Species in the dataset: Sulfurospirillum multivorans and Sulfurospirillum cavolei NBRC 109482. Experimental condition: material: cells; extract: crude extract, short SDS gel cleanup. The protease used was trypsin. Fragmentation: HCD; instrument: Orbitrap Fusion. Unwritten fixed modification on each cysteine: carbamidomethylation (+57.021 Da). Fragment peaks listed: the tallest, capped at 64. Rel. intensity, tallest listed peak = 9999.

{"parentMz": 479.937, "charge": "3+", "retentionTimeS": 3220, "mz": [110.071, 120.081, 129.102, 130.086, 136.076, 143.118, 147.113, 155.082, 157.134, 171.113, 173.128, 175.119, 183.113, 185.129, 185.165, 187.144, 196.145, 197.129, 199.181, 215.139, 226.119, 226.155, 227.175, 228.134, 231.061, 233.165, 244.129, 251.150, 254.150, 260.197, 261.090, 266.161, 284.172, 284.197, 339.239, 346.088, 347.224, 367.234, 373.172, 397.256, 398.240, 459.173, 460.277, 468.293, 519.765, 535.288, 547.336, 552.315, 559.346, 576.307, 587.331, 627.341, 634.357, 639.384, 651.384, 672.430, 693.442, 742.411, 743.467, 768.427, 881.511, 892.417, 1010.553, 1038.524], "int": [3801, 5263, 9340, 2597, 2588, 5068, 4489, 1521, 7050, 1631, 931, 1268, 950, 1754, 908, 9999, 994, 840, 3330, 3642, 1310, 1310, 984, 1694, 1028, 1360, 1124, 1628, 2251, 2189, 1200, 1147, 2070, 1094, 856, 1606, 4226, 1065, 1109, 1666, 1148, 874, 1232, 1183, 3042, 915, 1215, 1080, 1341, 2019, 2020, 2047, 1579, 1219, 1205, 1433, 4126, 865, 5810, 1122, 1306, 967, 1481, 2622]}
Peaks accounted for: H immonium (110.071), y1-H2O (129.102), y1-NH3 (130.086), y1 (147.113), a2 (157.134), b2 (185.129), y2-H2O (266.161), y2 (284.172), internal DKE (373.172), y3 (397.256), y10++ (627.341), y5 (639.384), y6 (768.427), y7 (881.511), y8 (1010.553)
Candidate sequences:
1. AIDKELEELLHK	99%
Theoretical neutral mass: 1436.7875 Da